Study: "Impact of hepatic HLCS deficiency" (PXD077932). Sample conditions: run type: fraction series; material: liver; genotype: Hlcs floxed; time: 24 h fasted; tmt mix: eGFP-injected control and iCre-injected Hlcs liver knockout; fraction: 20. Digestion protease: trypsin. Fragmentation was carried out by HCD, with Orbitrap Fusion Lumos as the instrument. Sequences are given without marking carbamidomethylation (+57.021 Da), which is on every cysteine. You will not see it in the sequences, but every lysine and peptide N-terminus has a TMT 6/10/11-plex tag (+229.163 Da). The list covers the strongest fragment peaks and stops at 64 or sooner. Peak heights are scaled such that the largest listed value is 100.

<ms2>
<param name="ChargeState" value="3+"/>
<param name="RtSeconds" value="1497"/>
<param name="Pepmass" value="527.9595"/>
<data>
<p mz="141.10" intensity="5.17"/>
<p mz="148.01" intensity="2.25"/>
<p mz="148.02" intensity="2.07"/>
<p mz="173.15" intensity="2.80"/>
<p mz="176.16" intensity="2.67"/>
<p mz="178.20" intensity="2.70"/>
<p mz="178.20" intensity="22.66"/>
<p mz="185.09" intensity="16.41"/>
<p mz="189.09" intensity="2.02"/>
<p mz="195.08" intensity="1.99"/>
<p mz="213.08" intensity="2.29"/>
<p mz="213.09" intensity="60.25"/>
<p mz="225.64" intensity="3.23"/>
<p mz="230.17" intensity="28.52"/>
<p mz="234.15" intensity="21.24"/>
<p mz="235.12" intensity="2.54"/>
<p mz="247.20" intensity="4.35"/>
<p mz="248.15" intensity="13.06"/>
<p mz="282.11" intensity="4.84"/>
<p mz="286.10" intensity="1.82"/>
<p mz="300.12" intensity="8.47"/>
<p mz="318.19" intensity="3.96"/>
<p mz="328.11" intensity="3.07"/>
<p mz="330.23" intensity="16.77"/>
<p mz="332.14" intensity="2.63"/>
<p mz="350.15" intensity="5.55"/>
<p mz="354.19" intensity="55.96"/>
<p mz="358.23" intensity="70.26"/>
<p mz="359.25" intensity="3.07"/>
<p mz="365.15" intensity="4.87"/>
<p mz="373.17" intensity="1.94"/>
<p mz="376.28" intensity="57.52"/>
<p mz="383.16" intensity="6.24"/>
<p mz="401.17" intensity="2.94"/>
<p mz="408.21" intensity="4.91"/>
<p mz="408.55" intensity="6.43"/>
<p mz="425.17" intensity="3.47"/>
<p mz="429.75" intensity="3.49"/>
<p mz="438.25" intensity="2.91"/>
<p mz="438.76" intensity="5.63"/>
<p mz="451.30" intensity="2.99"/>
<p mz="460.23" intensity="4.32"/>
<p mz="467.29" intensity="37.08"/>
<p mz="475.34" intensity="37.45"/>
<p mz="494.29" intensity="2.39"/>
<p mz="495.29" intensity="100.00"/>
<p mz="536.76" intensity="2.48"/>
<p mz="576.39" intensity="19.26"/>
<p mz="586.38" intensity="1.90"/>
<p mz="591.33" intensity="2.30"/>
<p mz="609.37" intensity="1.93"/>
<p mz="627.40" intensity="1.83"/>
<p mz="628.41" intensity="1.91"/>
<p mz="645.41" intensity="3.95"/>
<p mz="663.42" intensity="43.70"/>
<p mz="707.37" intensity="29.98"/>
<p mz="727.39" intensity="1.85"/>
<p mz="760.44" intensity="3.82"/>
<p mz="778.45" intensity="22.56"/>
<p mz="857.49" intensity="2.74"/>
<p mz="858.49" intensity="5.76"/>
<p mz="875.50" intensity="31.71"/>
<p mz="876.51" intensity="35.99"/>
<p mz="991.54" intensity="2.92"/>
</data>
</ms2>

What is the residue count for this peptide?
It contains 10 residues.

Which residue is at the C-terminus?
K, lysine.

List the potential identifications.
{"QHPDPDSTVK": "99%"}

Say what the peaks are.
int(PD-CO) (185.09); int(ST) (189.09); int(PD) (213.09); whole tag (230.17); int(HP) (235.12); b2++ (248.15); int(PDS-H2O) (282.11); int(PDS) (300.12); int(DPD) (328.11); a1+ (330.23); int(HPD) (350.15); b4++ (354.19); b1+ (358.23); y1-NH3+ (359.25); y1+ (376.28); int(PDST) (401.17); int(PDPD) (425.17); y6++ (438.25); b6++ (460.23); a2+ (467.29); y2+ (475.34); b2+ (495.29); y3+ (576.39); y4-H2O+ (645.41); y4+ (663.42); b4+ (707.37); y5-H2O+ (760.44); y5+ (778.45); y6-H2O+ (857.49); y6+ (875.50)

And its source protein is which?
Lipopolysaccharide-responsive and beige-like anchor protein (Lrba, Q9ESE1), residues 803 to 812.

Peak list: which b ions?
b1, b2, b4 and b6.

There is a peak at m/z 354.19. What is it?
m/z 354.19 corresponds to b4++, i.e. the first 4 residues (QHPD), charge 2+.